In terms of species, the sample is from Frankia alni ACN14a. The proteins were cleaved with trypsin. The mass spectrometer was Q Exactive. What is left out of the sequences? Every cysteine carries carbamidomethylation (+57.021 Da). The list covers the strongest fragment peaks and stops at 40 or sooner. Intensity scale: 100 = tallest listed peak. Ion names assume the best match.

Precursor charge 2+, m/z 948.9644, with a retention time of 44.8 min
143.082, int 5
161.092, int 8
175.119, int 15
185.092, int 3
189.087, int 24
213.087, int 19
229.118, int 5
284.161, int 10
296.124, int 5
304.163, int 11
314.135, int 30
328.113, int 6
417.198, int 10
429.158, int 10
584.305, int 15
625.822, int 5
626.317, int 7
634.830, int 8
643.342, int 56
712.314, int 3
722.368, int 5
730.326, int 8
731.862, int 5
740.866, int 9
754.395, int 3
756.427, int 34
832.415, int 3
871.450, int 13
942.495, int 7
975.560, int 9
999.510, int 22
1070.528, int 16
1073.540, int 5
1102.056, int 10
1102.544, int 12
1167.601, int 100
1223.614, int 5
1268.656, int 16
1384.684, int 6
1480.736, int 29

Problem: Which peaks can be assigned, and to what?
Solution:
175.119,y1 +R
304.163,y2 +E
643.342,y5 +PIE
756.427,y6 +I
871.450,y7 +D
942.495,y8 +A
999.510,y9 +G
1167.601,y11 +PA
584.305,y11^2+
1268.656,y12 +T
634.830,y12^2+
1480.736,y14 +PD
740.866,y14^2+
189.087,b2 +ST
417.198,b4 +ID
730.326,b7 +PDT
626.317,y5-NH3
625.822,y12-H2O^2+
731.862,y14-H2O^2+
284.161,b3-H2O
712.314,b7-H2O
161.092,a2
185.092,internal-DP-CO
213.087,internal-DP
229.118,internal-ID
296.124,internal-PDT-H2O
314.135,internal-PDT
328.113,internal-DPD

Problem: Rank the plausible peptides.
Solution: STIDPDTPAGADIPIEER
Confidence: almost certain
Also possible: -

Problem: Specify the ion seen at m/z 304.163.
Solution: Peak at m/z 304.163, assigned y2: the last 2 residues (ER), charge 1+.

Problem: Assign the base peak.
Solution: The peak at m/z 1167.601 comes from y11, that is, the last 11 residues (PAGADIPIEER), charge 1+.